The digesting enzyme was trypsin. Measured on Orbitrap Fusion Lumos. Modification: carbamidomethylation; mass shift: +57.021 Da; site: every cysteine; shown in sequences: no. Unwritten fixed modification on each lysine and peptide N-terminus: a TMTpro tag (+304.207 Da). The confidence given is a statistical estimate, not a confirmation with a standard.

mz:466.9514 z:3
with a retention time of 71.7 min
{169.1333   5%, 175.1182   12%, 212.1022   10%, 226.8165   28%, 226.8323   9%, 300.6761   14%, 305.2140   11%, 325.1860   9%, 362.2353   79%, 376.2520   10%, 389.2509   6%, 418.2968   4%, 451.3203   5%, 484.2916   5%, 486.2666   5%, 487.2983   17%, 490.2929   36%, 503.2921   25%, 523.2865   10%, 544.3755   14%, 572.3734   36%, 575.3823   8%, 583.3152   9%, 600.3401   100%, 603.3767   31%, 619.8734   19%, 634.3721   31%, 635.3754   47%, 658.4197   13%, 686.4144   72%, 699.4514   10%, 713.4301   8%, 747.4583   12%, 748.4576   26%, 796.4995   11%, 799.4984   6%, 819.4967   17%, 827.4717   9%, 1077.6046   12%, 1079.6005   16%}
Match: GPLNLPNLTR
ID confidence: 99%
Alternative assignments: none
PTMs: only the fixed ones
Bond coverage: 7 of 9
Stretches of unproven order: P2-L3, L8-T9
What each peak is: y5 600.34 | b1 362.24 | b4 686.41 | b3 572.37 | y4 503.29 | a3 544.38 | y5++ 300.68 | a4 658.42 | y1 175.12 | cleaved tag 305.21 | int(PN) 212.10 | y7 827.47 | y5-NH3 583.32 | int(PLN) 325.19 | y6 713.43 | y3 389.25 | b5 799.50 | y4-NH3 486.27